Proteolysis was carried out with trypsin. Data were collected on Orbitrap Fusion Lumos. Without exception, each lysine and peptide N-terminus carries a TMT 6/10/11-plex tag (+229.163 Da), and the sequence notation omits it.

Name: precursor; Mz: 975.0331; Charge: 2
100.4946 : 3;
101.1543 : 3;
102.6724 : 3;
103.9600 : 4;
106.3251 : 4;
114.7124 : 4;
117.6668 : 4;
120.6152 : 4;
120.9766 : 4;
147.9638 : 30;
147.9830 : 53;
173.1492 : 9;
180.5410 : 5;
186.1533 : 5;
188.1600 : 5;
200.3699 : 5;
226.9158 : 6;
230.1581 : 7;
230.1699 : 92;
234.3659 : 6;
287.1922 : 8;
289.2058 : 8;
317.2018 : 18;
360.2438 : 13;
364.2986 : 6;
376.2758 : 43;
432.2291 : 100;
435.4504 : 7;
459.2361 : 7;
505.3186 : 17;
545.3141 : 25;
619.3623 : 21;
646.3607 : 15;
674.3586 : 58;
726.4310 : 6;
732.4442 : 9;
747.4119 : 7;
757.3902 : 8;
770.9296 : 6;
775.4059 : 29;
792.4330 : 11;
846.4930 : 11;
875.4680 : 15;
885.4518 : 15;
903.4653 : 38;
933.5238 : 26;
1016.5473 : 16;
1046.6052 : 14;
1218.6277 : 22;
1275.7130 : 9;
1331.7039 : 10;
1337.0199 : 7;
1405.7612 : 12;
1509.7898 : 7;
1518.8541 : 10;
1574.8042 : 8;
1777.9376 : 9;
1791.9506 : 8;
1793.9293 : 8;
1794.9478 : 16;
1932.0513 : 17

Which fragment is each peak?
- y1 +K, 376.2758
- y2 +E, 505.3186
- y3 +N, 619.3623
- y4 +L, 732.4442
- y5 +N, 846.4930
- y6 +S, 933.5238
- y7 +I, 1046.6052
- y9 +TQ, 1275.7130
- b1 +S, 317.2018
- b2 +D, 432.2291
- b3 +L, 545.3141
- b4 +E, 674.3586
- b5 +T, 775.4059
- b6 +Q, 903.4653
- b7 +I, 1016.5473
- b5-H2O, 757.3902
- b6-H2O, 885.4518
- a1, 289.2058
- a4, 646.3607
- a5, 747.4119
- a6, 875.4680
- tag ion, 230.1699

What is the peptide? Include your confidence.
SDLETQISNLNEK
Assignment confidence: high

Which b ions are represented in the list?
b1, b2, b3, b4, b5, b6 and b7.

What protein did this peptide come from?
Uveal autoantigen with coiled-coil domains and ankyrin repeats (UACA, Q9GL21), residues 1233 to 1245; it is shared, with other genes numbering 12.

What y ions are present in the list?
y1, y2, y3, y4, y5, y6, y7 and y9.